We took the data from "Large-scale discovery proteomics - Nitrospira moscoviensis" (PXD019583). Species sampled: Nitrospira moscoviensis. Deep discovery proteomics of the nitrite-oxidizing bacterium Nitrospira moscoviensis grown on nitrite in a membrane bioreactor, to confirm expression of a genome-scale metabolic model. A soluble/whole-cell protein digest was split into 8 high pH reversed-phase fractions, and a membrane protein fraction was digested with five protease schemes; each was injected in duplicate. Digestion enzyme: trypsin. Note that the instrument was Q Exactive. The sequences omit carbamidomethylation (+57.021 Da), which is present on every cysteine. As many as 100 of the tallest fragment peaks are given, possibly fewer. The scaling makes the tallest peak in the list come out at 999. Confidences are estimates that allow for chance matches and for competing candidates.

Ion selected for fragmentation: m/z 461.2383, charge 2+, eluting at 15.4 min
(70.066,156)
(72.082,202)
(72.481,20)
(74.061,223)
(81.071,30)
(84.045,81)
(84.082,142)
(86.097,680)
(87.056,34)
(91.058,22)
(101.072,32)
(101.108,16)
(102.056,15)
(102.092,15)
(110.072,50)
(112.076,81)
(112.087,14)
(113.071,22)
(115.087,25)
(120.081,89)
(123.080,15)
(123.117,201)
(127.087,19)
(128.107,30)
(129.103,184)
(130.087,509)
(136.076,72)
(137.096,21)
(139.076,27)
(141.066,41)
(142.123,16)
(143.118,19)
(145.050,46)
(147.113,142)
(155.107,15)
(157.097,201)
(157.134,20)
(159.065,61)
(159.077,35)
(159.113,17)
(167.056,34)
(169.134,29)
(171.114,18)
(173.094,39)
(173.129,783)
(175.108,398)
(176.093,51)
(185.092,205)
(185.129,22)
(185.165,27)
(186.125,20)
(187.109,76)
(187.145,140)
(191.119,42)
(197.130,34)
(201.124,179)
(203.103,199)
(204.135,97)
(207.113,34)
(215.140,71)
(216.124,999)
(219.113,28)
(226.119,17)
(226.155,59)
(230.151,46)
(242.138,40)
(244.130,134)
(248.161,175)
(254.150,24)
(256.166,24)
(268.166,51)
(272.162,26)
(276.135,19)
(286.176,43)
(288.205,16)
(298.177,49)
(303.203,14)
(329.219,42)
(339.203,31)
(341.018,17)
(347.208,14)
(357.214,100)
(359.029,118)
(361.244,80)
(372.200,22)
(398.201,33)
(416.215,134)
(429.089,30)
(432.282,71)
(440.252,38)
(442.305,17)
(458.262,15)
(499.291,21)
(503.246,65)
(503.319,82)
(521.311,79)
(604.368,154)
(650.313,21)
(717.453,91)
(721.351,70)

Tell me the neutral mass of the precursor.
It is 920.462 Da, since (m/z − 1.00728) × 2 gives that value.

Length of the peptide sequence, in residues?
Its length is 9 residues.

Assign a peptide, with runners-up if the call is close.
SIAFSPDGK - 99%

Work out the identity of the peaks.
Imm-P = 70.066; Imm-K-NH3 = 84.082; Imm-L/I = 86.097; Imm-K = 101.108; Imm-F = 120.081; y1-H2O = 129.103; y1-NH3 = 130.087; y1 = 147.113; a2 = 173.129; y2-H2O = 186.125; y2-NH3 = 187.109; b2 = 201.124; y2 = 204.135; b3-H2O = 254.150; b3 = 272.162; y4-H2O = 398.201; y4 = 416.215; y5 = 503.246; y6 = 650.313; y7 = 721.351